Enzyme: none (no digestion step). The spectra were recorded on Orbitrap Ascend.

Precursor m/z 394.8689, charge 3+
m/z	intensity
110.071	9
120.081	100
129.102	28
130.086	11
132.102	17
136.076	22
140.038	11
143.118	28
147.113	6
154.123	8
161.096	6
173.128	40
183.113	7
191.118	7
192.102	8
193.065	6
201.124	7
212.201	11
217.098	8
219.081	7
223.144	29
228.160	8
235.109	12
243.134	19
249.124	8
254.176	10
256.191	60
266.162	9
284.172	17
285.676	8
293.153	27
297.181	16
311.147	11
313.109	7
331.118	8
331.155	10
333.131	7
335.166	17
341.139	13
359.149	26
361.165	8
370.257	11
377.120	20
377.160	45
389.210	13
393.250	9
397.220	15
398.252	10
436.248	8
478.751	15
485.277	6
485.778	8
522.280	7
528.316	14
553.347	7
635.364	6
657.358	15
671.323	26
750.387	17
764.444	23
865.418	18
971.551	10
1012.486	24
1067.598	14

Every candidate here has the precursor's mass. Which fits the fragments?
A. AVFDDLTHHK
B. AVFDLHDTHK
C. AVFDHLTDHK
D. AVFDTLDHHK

A, peptide AVFDDLTHHK.

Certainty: 99%
Ions assigned: 110.071 (immonium H), 120.081 (immonium F), 129.102 (y1-H2O+), 130.086 (y1-NH3+), 143.118 (a2+), 147.113 (y1+), 266.162 (y2-H2O+), 284.172 (y2+), 522.280 (y4+), 635.364 (y5+), 750.387 (y6+), 865.418 (y7+), 1012.486 (y8+)